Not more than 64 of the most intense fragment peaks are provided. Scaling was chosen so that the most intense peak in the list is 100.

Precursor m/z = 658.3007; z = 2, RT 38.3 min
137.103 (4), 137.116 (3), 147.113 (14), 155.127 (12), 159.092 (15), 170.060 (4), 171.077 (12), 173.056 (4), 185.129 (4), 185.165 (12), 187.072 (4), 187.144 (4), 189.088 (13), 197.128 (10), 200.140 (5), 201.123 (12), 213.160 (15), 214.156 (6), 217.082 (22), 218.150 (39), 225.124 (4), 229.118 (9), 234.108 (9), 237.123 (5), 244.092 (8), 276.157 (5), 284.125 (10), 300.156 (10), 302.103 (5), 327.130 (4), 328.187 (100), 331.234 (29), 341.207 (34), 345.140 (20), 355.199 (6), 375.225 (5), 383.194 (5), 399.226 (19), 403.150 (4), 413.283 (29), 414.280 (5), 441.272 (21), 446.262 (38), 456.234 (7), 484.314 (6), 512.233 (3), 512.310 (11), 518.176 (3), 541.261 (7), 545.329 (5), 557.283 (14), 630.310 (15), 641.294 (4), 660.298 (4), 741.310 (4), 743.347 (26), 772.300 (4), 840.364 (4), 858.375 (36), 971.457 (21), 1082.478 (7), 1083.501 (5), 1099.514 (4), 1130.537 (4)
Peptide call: TDQLDGETDWK(+8)
Assignment confidence: 99%
Formula: C49[13C]6H82N12[15N]2O23
Explained intensity: 32%
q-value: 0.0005
Measured neutral mass: 1314.587 Da
Order not fixed by the main ion series: T1-D2, G6-E7
Fragment matches: 137.116 y1-H2O, 155.127 y1, 159.092 Imm-W, 189.088 a2, 217.082 b2, 327.130 b3-H2O, 341.207 y2, 345.140 b3, 403.150 internal-DGET, 456.234 y3, 541.261 y9-H2O^2, 557.283 y4, 741.310 b7-H2O, 743.347 y6, 840.364 y7-H2O, 858.375 y7, 971.457 y8, 1099.514 y9

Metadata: Sample source (organism): Homo sapiens. Proteins were cut into peptides with trypsin. Mass spectrometer: Q Exactive Plus. Fragmentation method: HCD.